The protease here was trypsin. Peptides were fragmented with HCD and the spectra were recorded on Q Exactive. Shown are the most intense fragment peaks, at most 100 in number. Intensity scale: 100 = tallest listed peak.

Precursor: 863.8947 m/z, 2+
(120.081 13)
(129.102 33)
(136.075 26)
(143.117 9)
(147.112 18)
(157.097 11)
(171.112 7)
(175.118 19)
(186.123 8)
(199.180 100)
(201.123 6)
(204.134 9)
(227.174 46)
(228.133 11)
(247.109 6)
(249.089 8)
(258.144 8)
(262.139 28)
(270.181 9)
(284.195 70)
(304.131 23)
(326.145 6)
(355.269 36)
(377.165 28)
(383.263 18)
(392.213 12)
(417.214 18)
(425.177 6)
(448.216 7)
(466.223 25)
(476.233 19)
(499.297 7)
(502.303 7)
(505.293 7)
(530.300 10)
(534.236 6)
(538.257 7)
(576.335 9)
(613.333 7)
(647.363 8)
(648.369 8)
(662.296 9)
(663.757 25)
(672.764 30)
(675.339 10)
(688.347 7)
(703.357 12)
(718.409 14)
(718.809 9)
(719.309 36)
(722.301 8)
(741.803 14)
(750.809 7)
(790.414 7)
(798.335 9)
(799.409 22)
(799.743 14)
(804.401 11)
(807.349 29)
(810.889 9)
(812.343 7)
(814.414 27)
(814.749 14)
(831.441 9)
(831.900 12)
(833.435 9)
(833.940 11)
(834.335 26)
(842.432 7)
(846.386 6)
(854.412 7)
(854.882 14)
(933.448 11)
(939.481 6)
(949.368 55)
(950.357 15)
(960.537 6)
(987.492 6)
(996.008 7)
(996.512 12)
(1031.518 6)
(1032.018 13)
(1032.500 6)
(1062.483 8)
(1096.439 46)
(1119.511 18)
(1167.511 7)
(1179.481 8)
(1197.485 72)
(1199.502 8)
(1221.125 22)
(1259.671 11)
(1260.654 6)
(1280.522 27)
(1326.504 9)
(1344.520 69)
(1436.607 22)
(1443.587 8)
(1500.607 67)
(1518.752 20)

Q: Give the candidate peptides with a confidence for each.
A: IIGVM(ox)TFDDGGEVDDK
Confidence in the match: 99%

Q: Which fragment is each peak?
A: 120.08 is F immonium | 129.10 is y1-H2O | 143.12 is int. IG-CO | 147.11 is y1 | 157.10 is int. GV | 171.11 is int. IG | 199.18 is a2 | 227.17 is b2 | 247.11 is int. VM(ox) | 249.09 is int. M(ox)T | 262.14 is y2 | 270.18 is int. IGV | 284.20 is b3 | 304.13 is int. GVM(ox) | 355.27 is a4 | 377.17 is y3 | 383.26 is b4 | 417.21 is int. IGVM(ox) | 476.23 is y4 | 502.30 is a5 | 530.30 is b5 | 613.33 is b6-H2O | 662.30 is y6 | 663.76 is y12-H2O²⁺ | 672.76 is y12²⁺ | 718.81 is y14-CH4SO²⁺ | 722.30 is y13²⁺ | 741.80 is y14-H2O²⁺ | 750.81 is y14²⁺ | 807.35 is y15²⁺ | 854.88 is prec-H2O²⁺ | 949.37 is y9 | 1096.44 is y10 | 1179.48 is y11-H2O | 1197.49 is y11 | 1280.52 is y12-CH4SO | 1326.50 is y12-H2O | 1344.52 is y12 | 1436.61 is y14-CH4SO | 1443.59 is y13 | 1500.61 is y14

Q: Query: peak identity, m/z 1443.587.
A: m/z 1443.587 corresponds to y13, i.e. the last 13 residues (VMTFDDGGEVDDK), charge 1+.

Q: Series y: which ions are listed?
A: y1, y2, y3, y4, y6, y9, y10, y11, y12, y13, y14 and y15.